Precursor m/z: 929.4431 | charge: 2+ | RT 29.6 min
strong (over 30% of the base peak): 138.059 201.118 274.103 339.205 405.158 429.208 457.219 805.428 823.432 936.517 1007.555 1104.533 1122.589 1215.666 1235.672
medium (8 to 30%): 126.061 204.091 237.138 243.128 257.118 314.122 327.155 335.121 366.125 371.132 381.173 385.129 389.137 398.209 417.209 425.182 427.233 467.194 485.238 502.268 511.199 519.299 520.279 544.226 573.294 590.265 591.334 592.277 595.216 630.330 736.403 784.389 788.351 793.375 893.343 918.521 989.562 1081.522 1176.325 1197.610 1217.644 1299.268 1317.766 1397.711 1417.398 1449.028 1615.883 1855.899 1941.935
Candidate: QPLPTAGASLADLEDSADS
Reliability: fairly high
Next best: none
Mods: none | Monoisotopic mass: 1856.8640 Da | Precursor mass error: +4.1 ppm | Explained intensity: 35% | Bonds covered: 7 of 18 | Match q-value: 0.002 | Source protein: Integral membrane protein DGCR2/IDD (DGCR2, P98153) | Taxon: Homo sapiens | Residues whose order the peaks leave open: Q1-L3, P4-A8, E14-S19
Peaks accounted for:
m/z 339.205: b3
m/z 736.403: b8
m/z 823.432: b9
m/z 936.517: b10
m/z 1007.555: b11
m/z 1122.589: b12
m/z 1235.672: b13
m/z 274.103: y3-H2O
m/z 519.299: b5-H2O
m/z 520.279: b5-NH3
m/z 805.428: b9-H2O
m/z 918.521: b10-H2O
m/z 989.562: b11-H2O
m/z 1217.644: b13-H2O
m/z 398.209: PTAGA internal
m/z 485.238: PTAGAS internal

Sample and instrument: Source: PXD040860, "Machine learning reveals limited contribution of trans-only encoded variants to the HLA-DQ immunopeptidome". Material from Homo sapiens was analysed. Recorded for this sample: run type: fraction series; strain: IHW09084; material: HLA-homozygous B lymphoblastoid cells; medium: RPMI with 15% fetal bovine serum and sodium pyruvate; extract: HLA-DQ-bound peptides (SPVL3 antibody affinity eluate); fraction: RP-HPLC fraction 22. Proteolytic digestion was not part of the sample preparation. The mass spectrometer was TripleTOF 5600.